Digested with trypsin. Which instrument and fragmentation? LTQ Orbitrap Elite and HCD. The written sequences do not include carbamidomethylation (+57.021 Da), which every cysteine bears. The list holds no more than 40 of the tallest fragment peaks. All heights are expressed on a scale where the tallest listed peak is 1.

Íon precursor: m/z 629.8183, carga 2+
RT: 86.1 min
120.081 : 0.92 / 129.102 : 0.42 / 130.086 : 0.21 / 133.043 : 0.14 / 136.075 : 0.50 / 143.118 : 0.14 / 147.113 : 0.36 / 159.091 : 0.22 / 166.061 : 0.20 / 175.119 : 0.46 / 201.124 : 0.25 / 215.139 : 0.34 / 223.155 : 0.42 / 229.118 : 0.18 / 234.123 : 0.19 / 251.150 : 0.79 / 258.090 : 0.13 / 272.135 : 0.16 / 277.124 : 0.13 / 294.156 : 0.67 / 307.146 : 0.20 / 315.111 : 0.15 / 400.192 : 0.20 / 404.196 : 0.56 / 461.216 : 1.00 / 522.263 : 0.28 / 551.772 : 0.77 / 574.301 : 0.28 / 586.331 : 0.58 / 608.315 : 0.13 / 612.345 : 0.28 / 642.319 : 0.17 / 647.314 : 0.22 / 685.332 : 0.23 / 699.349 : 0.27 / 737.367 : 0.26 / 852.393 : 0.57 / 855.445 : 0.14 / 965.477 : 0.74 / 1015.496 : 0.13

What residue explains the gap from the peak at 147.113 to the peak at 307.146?
Gap 160.033: cysteine (C) with carbamidomethylation, residue mass 160.031.

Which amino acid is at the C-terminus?
K, that is, lysine.

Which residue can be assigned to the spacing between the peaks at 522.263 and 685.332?
Taking the difference yields 163.069, in agreement with tyrosine (Y), residue mass 163.063.

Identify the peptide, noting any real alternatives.
(carb)-LHLDYIGPCK
Confidence in the match: probable

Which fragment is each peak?
| m/z | ion |
|---|---|
| 129.102 | a1 |
| 130.086 | y1-NH3 |
| 133.043 | Imm-C(cam) |
| 136.075 | Imm-Y |
| 147.113 | y1 |
| 201.124 | internal-LD-CO |
| 223.155 | internal-HL-CO |
| 229.118 | internal-LD |
| 251.150 | internal-HL |
| 258.090 | internal-PC |
| 294.156 | b2 |
| 307.146 | y2 |
| 315.111 | internal-GPC |
| 404.196 | y3 |
| 461.216 | y4 |
| 522.263 | b4 |
| 551.772 | y9 2+ |
| 574.301 | y5 |
| 685.332 | b5 |
| 737.367 | y6 |
| 852.393 | y7 |
| 855.445 | b7 |
| 965.477 | y8 |